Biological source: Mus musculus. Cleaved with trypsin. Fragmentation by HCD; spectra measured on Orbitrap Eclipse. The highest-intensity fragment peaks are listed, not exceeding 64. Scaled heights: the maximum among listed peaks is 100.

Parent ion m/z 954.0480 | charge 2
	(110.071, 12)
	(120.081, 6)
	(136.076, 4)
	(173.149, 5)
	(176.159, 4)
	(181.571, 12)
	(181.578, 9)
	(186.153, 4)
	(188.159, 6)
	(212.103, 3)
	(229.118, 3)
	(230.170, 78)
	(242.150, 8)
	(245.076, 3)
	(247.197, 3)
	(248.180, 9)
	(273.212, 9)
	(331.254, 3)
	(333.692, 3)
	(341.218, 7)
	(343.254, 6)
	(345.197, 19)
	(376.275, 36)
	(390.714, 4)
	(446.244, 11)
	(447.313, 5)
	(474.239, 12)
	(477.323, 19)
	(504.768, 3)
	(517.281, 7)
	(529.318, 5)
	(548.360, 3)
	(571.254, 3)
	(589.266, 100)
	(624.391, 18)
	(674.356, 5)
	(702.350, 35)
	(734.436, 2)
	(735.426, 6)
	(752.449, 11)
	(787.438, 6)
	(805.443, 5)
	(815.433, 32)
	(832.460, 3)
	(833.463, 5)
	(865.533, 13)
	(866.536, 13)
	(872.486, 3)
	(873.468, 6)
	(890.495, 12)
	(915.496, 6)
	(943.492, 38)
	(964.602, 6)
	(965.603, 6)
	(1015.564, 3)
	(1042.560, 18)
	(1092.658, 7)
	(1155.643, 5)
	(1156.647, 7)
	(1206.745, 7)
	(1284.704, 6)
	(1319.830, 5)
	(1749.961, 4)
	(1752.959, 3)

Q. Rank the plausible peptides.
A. (tmt)-DEDILQVLQFTK(tmt) (secure, 99%)

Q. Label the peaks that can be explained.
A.
immonium F: 120.08
internal DI: 229.12
whole tag: 230.17
internal LQ: 242.15
internal ED: 245.08
internal LQV: 341.22
b1: 345.20
y1: 376.28
a2: 446.24
b2: 474.24
y2: 477.32
b3-H2O: 571.25
b3: 589.27
y3: 624.39
a4: 674.36
b4: 702.35
y4-H2O: 734.44
y4-NH3: 735.43
y4: 752.45
a5: 787.44
b5: 815.43
y5: 865.53
y5 M+1: 866.54
a6: 915.50
b6: 943.49
y6: 964.60
y6 M+1: 965.60
b7: 1042.56
y7: 1092.66
b8: 1155.64